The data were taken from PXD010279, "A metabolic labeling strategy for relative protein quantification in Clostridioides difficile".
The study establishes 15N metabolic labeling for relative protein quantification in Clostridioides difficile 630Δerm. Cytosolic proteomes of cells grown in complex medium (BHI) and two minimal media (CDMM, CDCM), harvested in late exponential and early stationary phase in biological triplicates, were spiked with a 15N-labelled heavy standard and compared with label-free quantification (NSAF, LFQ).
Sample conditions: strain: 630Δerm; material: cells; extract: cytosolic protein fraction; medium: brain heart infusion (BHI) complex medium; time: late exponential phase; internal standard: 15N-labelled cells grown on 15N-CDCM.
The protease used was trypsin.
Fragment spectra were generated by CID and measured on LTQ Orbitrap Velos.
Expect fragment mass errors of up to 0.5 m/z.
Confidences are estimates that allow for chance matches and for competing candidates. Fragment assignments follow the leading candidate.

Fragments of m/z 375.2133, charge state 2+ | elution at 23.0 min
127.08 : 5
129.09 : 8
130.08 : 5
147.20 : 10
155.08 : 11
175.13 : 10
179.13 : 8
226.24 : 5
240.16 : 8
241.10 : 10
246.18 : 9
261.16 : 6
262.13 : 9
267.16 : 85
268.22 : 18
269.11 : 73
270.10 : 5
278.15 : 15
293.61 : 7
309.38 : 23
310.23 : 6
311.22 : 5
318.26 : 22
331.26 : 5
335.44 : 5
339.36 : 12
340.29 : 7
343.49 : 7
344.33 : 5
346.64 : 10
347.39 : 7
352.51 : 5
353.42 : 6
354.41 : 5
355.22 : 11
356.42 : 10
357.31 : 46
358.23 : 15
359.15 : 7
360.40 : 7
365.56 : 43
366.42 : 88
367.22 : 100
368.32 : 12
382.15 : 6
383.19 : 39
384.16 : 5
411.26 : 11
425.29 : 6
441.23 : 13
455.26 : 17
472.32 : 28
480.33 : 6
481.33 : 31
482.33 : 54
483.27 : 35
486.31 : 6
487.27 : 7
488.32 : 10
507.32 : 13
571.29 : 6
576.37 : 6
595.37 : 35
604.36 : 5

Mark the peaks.
127.08 -> a2; 129.09 -> y1-H2O; 147.20 -> y1; 155.08 -> b2; 240.16 -> a3; 268.22 -> b3; 339.36 -> b4; 366.42 -> precursor-H2O 2+; 411.26 -> y3; 482.33 -> y4; 595.37 -> y5

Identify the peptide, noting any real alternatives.
- GPIAYTK | probable